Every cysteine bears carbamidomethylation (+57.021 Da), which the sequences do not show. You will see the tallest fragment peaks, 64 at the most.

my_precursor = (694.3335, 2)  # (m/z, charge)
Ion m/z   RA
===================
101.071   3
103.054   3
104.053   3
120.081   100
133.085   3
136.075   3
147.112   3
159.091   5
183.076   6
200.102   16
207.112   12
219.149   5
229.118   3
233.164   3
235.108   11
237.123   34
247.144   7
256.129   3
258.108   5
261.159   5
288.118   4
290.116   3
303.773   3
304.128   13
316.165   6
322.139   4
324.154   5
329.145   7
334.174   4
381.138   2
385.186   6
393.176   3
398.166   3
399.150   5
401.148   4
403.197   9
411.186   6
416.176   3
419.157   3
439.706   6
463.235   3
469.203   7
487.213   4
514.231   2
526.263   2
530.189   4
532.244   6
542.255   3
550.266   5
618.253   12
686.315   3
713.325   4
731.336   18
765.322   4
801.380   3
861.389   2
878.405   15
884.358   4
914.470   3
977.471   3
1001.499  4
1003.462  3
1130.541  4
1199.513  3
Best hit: AQESAMIFVSSFA [0.99]
Mods: none | Theoretical neutral mass: 1386.6490 Da | Matched intensity: 78% | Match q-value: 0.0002 | Neutral mass: 1386.652 Da
Peak identities:
101.07  imm(Q)
104.05  imm(M)
120.08  imm(F)
183.08  b2-NH3
200.10  b2
207.11  internal SF-CO
219.15  internal FV-CO
233.16  internal IF-CO
235.11  internal SF
237.12  y2
247.14  internal FV
258.11  internal QE
261.16  internal IF
288.12  internal ESA
290.12  internal SAM
304.13  internal SSF-H2O
316.17  internal AMI
322.14  internal SSF
324.15  y3
329.15  b3
334.17  internal FVS
393.18  y4-H2O
398.17  b4-H2O
399.15  b4-NH3
403.20  internal SAMI
411.19  y4
416.18  b4
419.16  internal ESAM
463.24  internal AMIF
469.20  b5-H2O
487.21  b5
618.25  b6
713.33  b7-H2O
731.34  b7
878.41  b8
977.47  b9

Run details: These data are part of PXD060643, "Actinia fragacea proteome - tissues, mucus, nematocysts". Sampled organism(s): Actinia fragacea. The sample: material: nematocysts; extract: SDT buffer protein extract, trypsin digest. Cleavage enzyme: trypsin. Acquisition was done on Q Exactive HF.